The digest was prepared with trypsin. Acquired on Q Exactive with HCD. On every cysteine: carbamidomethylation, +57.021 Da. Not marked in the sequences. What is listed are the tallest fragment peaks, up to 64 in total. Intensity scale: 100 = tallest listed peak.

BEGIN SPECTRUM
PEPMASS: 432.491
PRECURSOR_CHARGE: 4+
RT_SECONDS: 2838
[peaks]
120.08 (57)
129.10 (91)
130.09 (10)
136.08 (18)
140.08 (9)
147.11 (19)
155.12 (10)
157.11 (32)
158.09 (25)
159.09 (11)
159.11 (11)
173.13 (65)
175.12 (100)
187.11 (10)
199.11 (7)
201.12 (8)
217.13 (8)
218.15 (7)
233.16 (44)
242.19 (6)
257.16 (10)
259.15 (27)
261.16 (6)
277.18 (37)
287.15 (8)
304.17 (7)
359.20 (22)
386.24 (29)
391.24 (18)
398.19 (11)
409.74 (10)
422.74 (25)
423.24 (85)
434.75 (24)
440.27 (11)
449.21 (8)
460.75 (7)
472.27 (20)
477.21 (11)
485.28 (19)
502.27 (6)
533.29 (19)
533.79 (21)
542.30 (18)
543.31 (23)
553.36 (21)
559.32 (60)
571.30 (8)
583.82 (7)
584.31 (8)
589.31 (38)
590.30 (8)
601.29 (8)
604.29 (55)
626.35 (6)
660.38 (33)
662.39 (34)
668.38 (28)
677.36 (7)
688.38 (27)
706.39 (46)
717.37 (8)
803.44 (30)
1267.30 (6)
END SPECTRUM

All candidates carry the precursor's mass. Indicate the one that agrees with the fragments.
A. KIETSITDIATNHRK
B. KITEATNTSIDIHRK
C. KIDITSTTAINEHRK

B, sequence KITEATNTSIDIHRK. Looking at matched b and y ions, we get 4 for A, 13 for B and 3 for C.

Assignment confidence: 99%
Interpreted peaks:
  129.10 y1-H2O+
  277.18 y4++
  668.38 y5+
  434.75 y7++
  543.31 b5+
  533.79 y9-NH3++
  553.36 y4+
  472.27 b4+
  485.28 y8++
  147.11 y1+
  533.29 y9-H2O++
  542.30 y9++
  391.24 y6++
  440.27 y3+
  130.09 y1-NH3+
  584.31 y10-NH3++
  583.82 y10-H2O++
  242.19 b2+
  626.35 b6-H2O+
  261.16 y6+++